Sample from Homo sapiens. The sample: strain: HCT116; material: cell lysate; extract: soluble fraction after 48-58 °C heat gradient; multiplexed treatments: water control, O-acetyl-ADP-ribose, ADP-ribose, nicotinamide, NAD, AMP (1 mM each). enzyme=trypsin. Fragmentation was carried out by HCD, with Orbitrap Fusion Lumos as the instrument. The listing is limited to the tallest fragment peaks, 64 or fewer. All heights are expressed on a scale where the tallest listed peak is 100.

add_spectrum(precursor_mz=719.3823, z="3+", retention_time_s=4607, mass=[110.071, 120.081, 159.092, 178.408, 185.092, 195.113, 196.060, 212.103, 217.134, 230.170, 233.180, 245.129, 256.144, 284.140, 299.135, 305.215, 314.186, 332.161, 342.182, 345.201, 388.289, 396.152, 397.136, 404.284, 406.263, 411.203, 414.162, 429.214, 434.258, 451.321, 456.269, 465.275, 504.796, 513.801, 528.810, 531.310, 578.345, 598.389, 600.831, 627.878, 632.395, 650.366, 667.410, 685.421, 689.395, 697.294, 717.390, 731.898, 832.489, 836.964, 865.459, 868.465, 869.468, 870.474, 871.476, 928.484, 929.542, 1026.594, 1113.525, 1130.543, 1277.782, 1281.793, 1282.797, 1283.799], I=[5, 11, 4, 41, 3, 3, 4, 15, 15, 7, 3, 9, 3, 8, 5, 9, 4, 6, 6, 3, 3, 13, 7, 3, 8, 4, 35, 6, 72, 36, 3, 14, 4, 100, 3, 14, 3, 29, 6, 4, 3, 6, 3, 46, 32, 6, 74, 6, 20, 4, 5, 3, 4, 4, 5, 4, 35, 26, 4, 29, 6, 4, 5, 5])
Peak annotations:
451.321 y1
598.389 y2
685.421 y3
832.489 y4
929.542 y5
465.275 y5^2+
1026.594 y6
513.801 y6^2+
434.258 b1
531.310 b2
717.390 b3
928.484 b5
1130.543 b7
667.410 y3-H2O
456.269 y5-H2O^2+
504.796 y6-H2O^2+
1113.525 b7-NH3
406.263 a1
689.395 a3
195.113 internal PP
212.103 internal PN
217.134 internal PF-CO
245.129 internal PF
256.144 internal PW-CO
284.140 internal PW
299.135 internal PNS
332.161 internal PFS
342.182 internal PPF
414.162 internal PNSD
429.214 internal PPFS
697.294 internal PWPNSD
120.081 Imm-F
159.092 Imm-W
305.215 tag ion
Interpretation: [TMTpro]-EPWPNSDPPFSFK[TMTpro]
Confidence: firm
Runners-up: none in contention
Calculated monoisotopic mass: 2155.1235 Da
Backbone bonds with an ion: 10 of 12
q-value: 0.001
Protein: Integrin beta-4 (ITGB4, P16144)
Position in protein: 192-204